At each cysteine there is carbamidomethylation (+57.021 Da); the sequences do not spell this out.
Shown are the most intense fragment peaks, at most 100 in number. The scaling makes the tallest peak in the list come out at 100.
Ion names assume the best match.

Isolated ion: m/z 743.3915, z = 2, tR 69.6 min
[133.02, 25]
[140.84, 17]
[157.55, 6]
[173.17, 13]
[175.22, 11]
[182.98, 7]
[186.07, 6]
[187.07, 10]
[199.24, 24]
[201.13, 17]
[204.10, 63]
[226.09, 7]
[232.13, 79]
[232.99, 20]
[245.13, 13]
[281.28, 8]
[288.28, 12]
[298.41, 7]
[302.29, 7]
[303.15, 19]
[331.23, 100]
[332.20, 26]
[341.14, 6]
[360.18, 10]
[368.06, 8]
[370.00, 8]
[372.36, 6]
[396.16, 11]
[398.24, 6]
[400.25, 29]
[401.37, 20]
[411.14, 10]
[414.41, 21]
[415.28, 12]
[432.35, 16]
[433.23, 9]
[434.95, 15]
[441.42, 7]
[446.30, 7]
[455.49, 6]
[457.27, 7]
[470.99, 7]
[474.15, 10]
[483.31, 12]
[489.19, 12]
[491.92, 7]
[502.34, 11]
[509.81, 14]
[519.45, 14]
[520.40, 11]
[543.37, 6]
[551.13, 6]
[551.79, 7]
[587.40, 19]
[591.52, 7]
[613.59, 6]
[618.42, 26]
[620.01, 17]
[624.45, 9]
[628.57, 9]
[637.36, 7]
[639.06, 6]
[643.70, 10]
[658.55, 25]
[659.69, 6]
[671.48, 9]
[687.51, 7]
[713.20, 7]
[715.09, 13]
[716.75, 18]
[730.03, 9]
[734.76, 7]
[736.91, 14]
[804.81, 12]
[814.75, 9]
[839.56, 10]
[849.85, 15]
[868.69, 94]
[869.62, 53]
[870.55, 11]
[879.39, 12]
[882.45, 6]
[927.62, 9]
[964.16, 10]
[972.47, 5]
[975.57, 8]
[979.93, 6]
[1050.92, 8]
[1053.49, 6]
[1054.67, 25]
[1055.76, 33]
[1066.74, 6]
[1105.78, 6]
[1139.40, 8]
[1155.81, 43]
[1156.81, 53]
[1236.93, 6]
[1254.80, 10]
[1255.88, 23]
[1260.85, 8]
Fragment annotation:
y1: 175.22
y2: 288.28
y4: 474.15
y5: 587.40
y6: 658.55
y8: 868.69
y8++: 434.95
y10: 1054.67
y11: 1155.81
y12: 1254.80
b2: 232.13
b3: 331.23
b4: 432.35
b5: 489.19
b6: 618.42
y4-NH3: 457.27
y12-H2O: 1236.93
b4-H2O: 414.41
a1: 133.02
a2: 204.10
a3: 303.15
a7: 687.51
y6 M+1: 659.69
y8 M+1: 869.62
Possible identities:
1. CAVTGEPIALDALR, 99%
Mods: only the fixed ones
Formula: C63H108N18O21S
Calculated mass: 1484.7657 Da
Error: +1.8 ppm
Share of listed intensity explained: 45%
Source protein: DUF2093 domain-containing protein (BK022_27295, Q8VMU8)
Residues the ladder does not order: C1-A2, P7-I8, D11-A12

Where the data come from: This sample is of Methylorubrum extorquens PA1 origin. Sample details: strain: PA1; material: bacterial cells. Peptides were produced with trypsin as the protease. For these measurements the instrument was Orbitrap Fusion and fragmentation was done by HCD. MS2 resolution: low (0.5 m/z tolerance).